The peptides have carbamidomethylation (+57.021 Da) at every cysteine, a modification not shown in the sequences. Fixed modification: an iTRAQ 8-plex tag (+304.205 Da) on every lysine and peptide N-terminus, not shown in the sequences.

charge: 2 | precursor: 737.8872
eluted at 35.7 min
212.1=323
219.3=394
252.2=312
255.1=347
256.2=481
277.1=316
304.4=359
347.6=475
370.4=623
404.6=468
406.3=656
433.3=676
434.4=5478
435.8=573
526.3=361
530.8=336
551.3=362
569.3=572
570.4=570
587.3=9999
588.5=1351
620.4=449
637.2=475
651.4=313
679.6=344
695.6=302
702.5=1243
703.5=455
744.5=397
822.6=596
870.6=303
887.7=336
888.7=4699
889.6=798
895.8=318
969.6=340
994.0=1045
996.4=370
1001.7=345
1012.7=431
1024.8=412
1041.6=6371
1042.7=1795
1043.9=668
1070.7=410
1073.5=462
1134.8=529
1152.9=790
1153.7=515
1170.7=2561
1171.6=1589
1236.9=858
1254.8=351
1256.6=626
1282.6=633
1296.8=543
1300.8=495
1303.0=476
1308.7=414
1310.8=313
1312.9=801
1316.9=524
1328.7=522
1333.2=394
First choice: EPIEDLSPDR
Estimated confidence: secure
Lower-ranked matches: nothing close
Mods: only the fixed ones; Calculated monoisotopic mass: 1473.7618 Da; Error: -1.3 ppm; Explained intensity: 56%; Protein: Endoplasmic reticulum transmembrane helix translocase (Atp13a1, A6KAB6); Observed mass: 1473.760 Da; Residues the ladder does not order: P2-E4, S7-D9
Peak identities: y5 at 587.3, y6 at 702.5, y9 at 1041.6, b1 at 434.4, b5 at 888.7, b6 at 1001.7, b9 at 1300.8, b5-H2O at 870.6, b7-H2O at 1070.7, a1 at 406.3, y5 iso1 at 588.5, y6 iso1 at 703.5, b5 iso1 at 889.6, y9 iso1 at 1042.7

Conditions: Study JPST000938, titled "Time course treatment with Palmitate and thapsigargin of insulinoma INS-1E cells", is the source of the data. Derived from Rattus rattus. Sample details: material: INS-1E insulinoma cells; strain: INS-1E. enzyme=trypsin. MS2 spectra: CID, acquired on LTQ Orbitrap Velos. Fragments were measured at unit resolution, so match them within 0.5 m/z.